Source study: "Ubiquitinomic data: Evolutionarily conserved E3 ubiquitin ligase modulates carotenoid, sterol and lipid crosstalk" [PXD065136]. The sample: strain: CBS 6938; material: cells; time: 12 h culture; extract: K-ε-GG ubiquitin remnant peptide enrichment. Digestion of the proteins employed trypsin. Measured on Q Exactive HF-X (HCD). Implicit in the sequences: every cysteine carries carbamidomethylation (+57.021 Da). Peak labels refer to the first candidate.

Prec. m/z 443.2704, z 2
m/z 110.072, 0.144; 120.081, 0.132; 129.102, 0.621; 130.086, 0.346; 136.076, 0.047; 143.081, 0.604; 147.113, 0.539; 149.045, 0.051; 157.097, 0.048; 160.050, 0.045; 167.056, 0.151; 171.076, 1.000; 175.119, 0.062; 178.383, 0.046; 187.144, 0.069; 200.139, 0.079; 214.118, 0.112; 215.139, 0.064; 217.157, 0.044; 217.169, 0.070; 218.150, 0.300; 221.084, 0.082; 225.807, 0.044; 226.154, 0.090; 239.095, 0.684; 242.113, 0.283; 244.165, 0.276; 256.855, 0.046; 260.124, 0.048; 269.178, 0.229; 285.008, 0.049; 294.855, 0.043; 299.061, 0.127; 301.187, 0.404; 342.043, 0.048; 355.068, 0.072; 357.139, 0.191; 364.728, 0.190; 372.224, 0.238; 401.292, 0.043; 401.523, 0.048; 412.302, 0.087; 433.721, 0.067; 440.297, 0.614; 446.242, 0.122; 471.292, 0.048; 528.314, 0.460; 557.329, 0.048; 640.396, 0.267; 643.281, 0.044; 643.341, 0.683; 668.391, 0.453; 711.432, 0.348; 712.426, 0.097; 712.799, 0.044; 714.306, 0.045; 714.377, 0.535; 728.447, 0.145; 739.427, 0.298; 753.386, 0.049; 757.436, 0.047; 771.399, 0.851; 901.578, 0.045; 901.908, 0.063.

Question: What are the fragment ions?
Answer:
* 129.102 = y1-H2O
* 440.297 = b4
* 147.113 = y1
* 668.391 = b6
* 711.432 = a7
* 130.086 = y1-NH3
* 218.150 = y2
* 739.427 = b7
* 640.396 = a6
* 269.178 = b5 2+
* 446.242 = y4
* 412.302 = a4
* 200.139 = y2-H2O

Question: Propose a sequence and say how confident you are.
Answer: RLGLPMAK, good